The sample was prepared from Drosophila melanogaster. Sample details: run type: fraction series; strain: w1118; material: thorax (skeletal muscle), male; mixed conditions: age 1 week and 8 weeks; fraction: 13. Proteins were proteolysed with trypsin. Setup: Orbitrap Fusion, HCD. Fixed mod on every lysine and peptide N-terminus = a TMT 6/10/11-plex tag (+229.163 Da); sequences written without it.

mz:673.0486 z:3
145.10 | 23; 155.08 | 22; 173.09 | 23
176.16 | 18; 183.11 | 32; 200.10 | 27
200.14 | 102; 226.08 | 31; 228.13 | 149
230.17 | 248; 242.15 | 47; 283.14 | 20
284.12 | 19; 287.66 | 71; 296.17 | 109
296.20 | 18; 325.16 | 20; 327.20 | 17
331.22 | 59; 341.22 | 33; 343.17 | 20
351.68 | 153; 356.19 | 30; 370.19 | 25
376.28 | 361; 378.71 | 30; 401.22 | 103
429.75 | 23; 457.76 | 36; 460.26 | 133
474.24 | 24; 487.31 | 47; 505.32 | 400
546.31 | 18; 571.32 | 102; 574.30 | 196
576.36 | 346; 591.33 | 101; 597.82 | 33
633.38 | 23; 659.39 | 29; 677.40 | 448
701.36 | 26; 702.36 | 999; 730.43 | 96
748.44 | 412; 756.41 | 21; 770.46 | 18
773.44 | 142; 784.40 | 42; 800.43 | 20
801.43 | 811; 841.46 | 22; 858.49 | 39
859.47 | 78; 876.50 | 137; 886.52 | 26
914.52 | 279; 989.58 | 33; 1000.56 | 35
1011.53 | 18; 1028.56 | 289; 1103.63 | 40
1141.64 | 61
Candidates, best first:
- TENQVINLQATAEK, 99%
Molecular formula: C81[13C]8H151N21[15N]2O29
Explained intensity: 85%
Bond coverage: 13 of 13
Stretches of unproven order: none
Peak identities: 702.36 is b4; 801.43 is b5; 677.40 is y4; 748.44 is y5; 505.32 is y2; 376.28 is y1; 576.36 is y3; 1028.56 is b7; 914.52 is b6; 230.17 is intact tag; 574.30 is b3; 228.13 is internal QV; 773.44 is a5; 876.50 is y6; 460.26 is b2; 200.14 is internal QV-CO; 730.43 is y5-H2O; 859.47 is y6-NH3; 1141.64 is b8; 331.22 is b1; 487.31 is y2-H2O; 242.15 is internal LQ; 784.40 is b5-NH3; 1103.63 is y8; 858.49 is y6-H2O; 1000.56 is a7; 341.22 is internal QVI; 989.58 is y7; 356.19 is internal NLQ; 659.39 is y4-H2O; 200.10 is internal QA; 886.52 is a6; 173.09 is internal AT; 429.75 is y6-H2O^2+; 145.10 is internal AT-CO; 155.08 is internal AT-H2O; 546.31 is a3; 1011.53 is b7-NH3; 327.20 is internal VIN